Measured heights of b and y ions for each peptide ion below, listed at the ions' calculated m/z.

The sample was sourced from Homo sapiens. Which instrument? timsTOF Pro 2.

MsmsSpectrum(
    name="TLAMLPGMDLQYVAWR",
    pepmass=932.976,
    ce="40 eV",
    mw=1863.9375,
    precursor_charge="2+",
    mass=[286.176, 361.198, 417.217, 432.235, 530.301, 531.304, 627.353, 684.375, 694.367, 822.426, 930.442, 935.510, 1043.526, 1050.537, 1171.585, 1181.577, 1238.599, 1335.651, 1448.735],
    RelativeIntensity=[47, 38, 47, 100, 80, 57, 43, 22, 44, 40, 9, 72, 35, 43, 8, 34, 44, 50, 45],
    annotation=["b3", "y2", "b4", "y3", "b5", "y4", "b6", "b7", "y5", "y6", "b9", "y7", "b10", "y8", "b11", "y9", "y10", "y11", "y12"]
)

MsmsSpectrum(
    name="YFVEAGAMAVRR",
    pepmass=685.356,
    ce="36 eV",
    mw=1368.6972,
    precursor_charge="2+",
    mass=[311.139, 410.207, 501.326, 539.250, 632.366, 703.403, 760.425, 831.462, 960.504, 1059.573, 1206.641],
    RelativeIntensity=[56, 47, 73, 43, 26, 48, 100, 74, 35, 24, 29],
    annotation=["b2", "b3", "y4", "b4", "y5", "y6", "y7", "y8", "y9", "y10", "y11"]
)

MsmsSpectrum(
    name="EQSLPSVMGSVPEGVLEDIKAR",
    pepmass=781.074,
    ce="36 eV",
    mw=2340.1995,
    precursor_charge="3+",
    mass=[258.108, 345.140, 374.251, 422.748, 458.225, 487.335, 555.277, 602.362, 613.841, 642.309, 663.375, 706.891, 731.405, 735.402, 741.378, 800.922, 844.489, 850.456, 872.418, 893.972, 929.440, 942.498, 999.040, 1000.579, 1016.472, 1042.556, 1115.540, 1129.621, 1226.674, 1469.796],
    RelativeIntensity=[18, 10, 20, 22, 20, 11, 10, 28, 39, 11, 25, 26, 8, 29, 15, 26, 29, 28, 10, 18, 34, 100, 20, 11, 37, 29, 3, 3, 36, 7],
    annotation=["b2", "b3", "y3", "y7++", "b4", "y4", "b5", "y5", "y11++", "b6", "y12++", "y13++", "y6", "y14++", "b7", "y15++", "y7", "y16++", "b8", "y17++", "b9", "y18++", "y19++", "y9", "b10", "y20++", "b11", "y10", "y11", "y14"]
)

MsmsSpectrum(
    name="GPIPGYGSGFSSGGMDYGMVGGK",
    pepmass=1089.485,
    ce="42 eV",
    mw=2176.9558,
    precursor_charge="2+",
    mass=[261.156, 548.286, 711.349, 729.357, 957.417],
    RelativeIntensity=[68, 71, 100, 73, 86],
    annotation=["y3", "y6", "y7", "b8", "y9"]
)